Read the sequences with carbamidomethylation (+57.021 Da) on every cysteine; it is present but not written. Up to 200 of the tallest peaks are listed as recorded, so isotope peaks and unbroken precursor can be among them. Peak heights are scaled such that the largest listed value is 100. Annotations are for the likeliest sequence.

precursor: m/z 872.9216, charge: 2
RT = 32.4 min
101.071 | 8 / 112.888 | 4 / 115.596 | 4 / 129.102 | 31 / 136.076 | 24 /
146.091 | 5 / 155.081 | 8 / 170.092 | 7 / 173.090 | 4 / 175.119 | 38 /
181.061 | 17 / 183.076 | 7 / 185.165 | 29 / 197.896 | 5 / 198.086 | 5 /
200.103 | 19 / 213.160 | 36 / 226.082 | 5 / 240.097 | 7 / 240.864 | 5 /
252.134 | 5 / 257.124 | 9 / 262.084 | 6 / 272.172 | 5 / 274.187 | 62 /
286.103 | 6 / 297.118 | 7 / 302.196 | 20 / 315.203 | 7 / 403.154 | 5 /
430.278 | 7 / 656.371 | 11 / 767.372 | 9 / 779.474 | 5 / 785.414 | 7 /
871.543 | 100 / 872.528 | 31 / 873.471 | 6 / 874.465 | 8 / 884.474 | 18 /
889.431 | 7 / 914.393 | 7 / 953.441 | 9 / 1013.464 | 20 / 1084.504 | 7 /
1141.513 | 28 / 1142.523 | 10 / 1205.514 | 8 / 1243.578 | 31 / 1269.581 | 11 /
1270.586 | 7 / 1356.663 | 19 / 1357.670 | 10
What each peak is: imm Q 101.071; imm Y 136.076; y1 175.119; a2 185.165; b2 213.160; int. QGA 257.124; y2 274.187; y7 767.372; y8 914.393; y9-CH4SO 1013.464; y10-CH4SO 1084.504; y11 1205.514; y12-CH4SO 1269.581; y12-CH4SO isotope 1270.586
Match: LVAQQGAYM(+15.99)ASYGDVR (highly likely, 90%)
Mods: oxidation on M9
Error: +2.1 ppm
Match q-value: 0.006
From protein: Uncharacterized protein (PHATRDRAFT_45623, B7FYB2)
Location: 128-143
Organism: Phaeodactylum tricornutum
Measured neutral mass: 1743.829 Da
Order not shown by the fragments: L1-V2, A3-Q5, G6-Y8, A10-D14
Probably mixed in: NM(+15.99)KLDEDVEPEAIAR (2+), giving b2 262.084; y4 430.278; y6 656.371; y7 785.414; y11 1243.578; y12 1356.663

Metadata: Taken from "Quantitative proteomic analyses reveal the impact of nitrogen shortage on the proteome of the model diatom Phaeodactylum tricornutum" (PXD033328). The biological source of the sample is Phaeodactylum tricornutum. Conditions of this sample: strain: Pt1 CCMP2561; material: cells; time: 7 days. Digestion was done with trypsin. MS/MS on Q Exactive HF, fragmentation by HCD.